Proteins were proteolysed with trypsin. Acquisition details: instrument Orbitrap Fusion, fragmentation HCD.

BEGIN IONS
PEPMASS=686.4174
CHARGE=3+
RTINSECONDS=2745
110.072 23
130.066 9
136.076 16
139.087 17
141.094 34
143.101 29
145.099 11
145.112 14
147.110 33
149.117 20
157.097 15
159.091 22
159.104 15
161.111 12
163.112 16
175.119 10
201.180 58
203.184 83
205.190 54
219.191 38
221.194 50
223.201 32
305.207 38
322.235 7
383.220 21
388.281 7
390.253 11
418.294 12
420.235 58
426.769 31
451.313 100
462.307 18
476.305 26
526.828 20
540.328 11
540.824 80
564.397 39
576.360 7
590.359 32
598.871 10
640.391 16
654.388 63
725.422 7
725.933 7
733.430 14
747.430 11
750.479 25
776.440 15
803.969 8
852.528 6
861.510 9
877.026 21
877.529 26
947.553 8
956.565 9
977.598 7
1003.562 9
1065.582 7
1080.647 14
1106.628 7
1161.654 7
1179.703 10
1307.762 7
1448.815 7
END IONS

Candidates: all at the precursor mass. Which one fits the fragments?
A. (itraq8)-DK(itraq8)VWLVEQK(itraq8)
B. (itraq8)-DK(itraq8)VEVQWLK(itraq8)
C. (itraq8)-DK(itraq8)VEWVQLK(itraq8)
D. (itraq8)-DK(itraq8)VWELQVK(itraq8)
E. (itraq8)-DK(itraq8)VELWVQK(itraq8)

B fits best. Totals of matched b and y ions: 6 for A, 16 for B, 11 for C, 6 for D and 9 for E.

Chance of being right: 99%
Peak labels: 159.091 immonium W | 420.235 b1 | 426.769 b2(2+) | 451.313 y1 | 476.305 b3(2+) | 540.824 b4(2+) | 564.397 y2 | 590.359 b5(2+) | 654.388 b6(2+) | 747.430 b7(2+) | 750.479 y3 | 803.969 b8(2+) | 852.528 b2 | 861.510 y4-17 | 977.598 y5 | 1080.647 b4 | 1106.628 y6 | 1179.703 b5 | 1307.762 b6